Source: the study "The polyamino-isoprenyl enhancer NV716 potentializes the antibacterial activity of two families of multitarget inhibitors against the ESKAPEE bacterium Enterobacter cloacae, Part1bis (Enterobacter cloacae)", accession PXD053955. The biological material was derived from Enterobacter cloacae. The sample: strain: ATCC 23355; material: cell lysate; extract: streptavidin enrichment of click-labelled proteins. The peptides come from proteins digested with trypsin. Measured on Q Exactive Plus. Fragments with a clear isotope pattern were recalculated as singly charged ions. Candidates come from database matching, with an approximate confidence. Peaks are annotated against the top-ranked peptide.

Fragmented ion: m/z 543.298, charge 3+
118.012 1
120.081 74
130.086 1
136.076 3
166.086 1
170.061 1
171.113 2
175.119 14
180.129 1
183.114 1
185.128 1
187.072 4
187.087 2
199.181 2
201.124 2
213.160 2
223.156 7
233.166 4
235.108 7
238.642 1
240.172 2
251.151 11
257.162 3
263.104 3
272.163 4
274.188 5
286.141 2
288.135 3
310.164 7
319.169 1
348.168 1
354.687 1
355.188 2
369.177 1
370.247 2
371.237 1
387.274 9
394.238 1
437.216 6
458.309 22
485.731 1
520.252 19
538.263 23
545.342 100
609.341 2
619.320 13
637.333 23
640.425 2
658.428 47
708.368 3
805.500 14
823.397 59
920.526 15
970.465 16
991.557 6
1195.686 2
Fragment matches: {"y1": 175.119, "y2": 274.188, "y3": 387.274, "y4": 458.309, "y5": 545.342, "y6": 658.428, "y7": 805.500, "y8": 920.526, "y9": 991.557, "b2": 251.151, "b4": 437.216, "b5": 538.263, "b6": 637.333, "b6^2": 319.169, "b7": 708.368, "b7^2": 354.687, "b8": 823.397, "b9": 970.465, "b9^2": 485.731, "y2-17": 257.162, "y3-17": 370.247, "b3-18": 348.168, "b5-18": 520.252, "b6-18": 619.320, "b6-18^2": 310.164, "a2": 223.156, "a6": 609.341, "VA internal": 171.113, "TV-18 internal": 183.114, "AL internal": 185.128, "DA internal": 187.072, "TV internal": 201.124, "LV internal": 213.160, "DF-28 internal": 235.108, "DF internal": 263.104, "ATV internal": 272.163, "VAD internal": 286.141, "immonium F": 120.081}
Proposed peptide: HIDATVADFLSALVR, very high
Modified residues: none
Formula: C73H118N20O22
Calculated monoisotopic mass: 1626.8730 Da
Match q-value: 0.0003
Stretches of unproven order: H1-I2, D3-A4